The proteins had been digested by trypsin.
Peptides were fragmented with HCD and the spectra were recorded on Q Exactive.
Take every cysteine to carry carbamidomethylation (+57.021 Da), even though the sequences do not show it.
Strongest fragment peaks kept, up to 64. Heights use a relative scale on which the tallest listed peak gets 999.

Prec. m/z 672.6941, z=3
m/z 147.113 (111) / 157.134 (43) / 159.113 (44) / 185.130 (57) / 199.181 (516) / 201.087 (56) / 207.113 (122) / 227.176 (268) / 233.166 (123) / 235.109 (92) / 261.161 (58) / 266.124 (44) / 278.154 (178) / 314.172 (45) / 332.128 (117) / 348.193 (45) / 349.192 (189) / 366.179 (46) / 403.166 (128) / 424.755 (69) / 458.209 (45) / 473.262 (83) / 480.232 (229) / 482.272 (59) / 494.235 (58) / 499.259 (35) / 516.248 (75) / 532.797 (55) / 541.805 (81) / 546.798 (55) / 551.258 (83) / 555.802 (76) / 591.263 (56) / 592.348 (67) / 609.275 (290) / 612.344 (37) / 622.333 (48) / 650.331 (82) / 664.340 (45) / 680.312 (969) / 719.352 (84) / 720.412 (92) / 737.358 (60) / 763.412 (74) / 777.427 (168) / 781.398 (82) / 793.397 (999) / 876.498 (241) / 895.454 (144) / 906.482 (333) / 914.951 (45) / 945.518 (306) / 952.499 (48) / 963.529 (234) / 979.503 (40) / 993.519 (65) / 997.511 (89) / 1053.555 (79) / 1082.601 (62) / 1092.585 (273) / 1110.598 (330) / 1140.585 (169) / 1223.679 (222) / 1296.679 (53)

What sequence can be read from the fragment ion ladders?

A neutral mass of 2015.060 Da follows from the precursor at m/z 672.6941 with charge 3+.

With water plus a proton (19.018) as the starting point, the y ladder from the C-terminus reads:
y1 147.113: +128.095 = K
y2 278.154: +131.041 = M
y3 349.192: +71.038 = A
y4 480.232: +131.040 = M
y5 609.275: +129.043 = E
y6 680.312: +71.037 = A
y7 793.397: +113.085 = L/I
y8 906.482: +113.085 = L/I
y9 1053.555: +147.073 = F
y10 1140.585: +87.030 = S
y 1296.679: +156.094 = tentatively R, or G + V, order unknown
From: last y ion; to: whole peptide (MH+); difference: 719.39 = an unresolved gap

The b ions, taken from the N-terminus, build up from a proton (1.007):
b2 227.176: +226.169 = possibly L/I + L/I
b 592.348: +365.172 = an unresolved gap
b 720.412: +128.064 = Q
b 777.427: +57.015 = G
b 876.498: +99.071 = V
b 963.529: +87.031 = S
b 1110.598: +147.069 = F
b 1223.679: +113.081 = L/I

Reading, N- to C-terminus: [226.169 Da][365.172 Da]QGVSFLLAEMAMK (unresolved stretches are given as masses). Leu and Ile weigh the same, so both are written L.

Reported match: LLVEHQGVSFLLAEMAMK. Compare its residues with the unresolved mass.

The gap of 226.169 is LL, calculated 226.168.
The gap of 365.172 is VEH, calculated 365.170.
The peptide's calculated mass is 2015.058 Da.

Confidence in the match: 99%
Annotation:
147.11	y(1) +K
278.15	y(2) +M
349.19	y(3) +A
480.23	y(4) +M
609.28	y(5) +E
680.31	y(6) +A
793.40	y(7) +L
906.48	y(8) +L
1053.56	y(9) +F
1140.59	y(10) +S
1296.68	y(12) +GV
781.40	y(14) 2+ +HQ
895.45	y(16) 2+ +VE
227.18	b(2) +LL
592.35	b(5) +VEH
720.41	b(6) +Q
777.43	b(7) +G
876.50	b(8) +V
963.53	b(9) +S
482.27	b(9) 2+
1110.60	b(10) +F
555.80	b(10) 2+
1223.68	b(11) +L
612.34	b(11) 2+
591.26	y(5)-H2O
945.52	b(9)-H2O
473.26	b(9)-H2O 2+
1092.59	b(10)-H2O
546.80	b(10)-H2O 2+
199.18	a(2)
1082.60	a(10)
157.13	internal LA-CO
185.13	internal LA
201.09	internal AE
207.11	internal SF-CO
233.17	internal FL-CO
235.11	internal SF
261.16	internal FL
266.12	internal HQ
314.17	internal LAE
332.13	internal AEM
348.19	internal SFL
366.18	internal VEH
403.17	internal AEMA
494.24	internal VEHQ